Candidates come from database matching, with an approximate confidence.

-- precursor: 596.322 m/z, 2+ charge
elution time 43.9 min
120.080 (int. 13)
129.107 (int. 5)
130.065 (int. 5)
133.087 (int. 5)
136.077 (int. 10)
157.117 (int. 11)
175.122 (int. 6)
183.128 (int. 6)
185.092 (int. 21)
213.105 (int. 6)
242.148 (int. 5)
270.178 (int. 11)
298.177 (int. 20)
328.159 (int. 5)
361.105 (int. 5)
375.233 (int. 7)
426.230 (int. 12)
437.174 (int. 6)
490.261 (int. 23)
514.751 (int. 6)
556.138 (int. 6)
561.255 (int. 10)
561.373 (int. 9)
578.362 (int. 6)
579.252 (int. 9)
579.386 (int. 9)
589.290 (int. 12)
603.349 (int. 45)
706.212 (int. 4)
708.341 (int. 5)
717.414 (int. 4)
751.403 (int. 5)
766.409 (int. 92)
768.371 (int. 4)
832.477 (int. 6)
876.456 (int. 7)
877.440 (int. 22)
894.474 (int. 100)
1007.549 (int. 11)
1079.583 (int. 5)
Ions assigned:
  175.122 y_1
  375.233 y_3
  490.261 y_4
  603.349 y_5
  766.409 y_6
  894.474 y_7
  1007.549 y_8
  185.092 b_2
  298.177 b_3
  426.230 b_4
  589.290 b_5
  876.456 y_7-H2O
  877.440 y_7-NH3
  270.178 a_3
  242.148 internal-LQ
  136.077 imm. Y
ID: [Acetyl]-AALQYLDSLR
Match confidence: very high
Mods: acetylation on the N-terminus; Molecular formula: C53H86N14O17; Theoretical neutral mass: 1190.6295 Da; Explained intensity: 72%; Cleavages seen: 7 of 9; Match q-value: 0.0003; Residues whose order the peaks leave open: A1-A2, S8-L9

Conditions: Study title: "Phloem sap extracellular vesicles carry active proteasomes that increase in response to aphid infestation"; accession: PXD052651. Sample source (organism): Cucumis melo var. momordica. Conditions of this sample: material: phloem sap extracellular vesicles. Proteins were cut into peptides with trypsin. Spectra were acquired on TripleTOF 5600.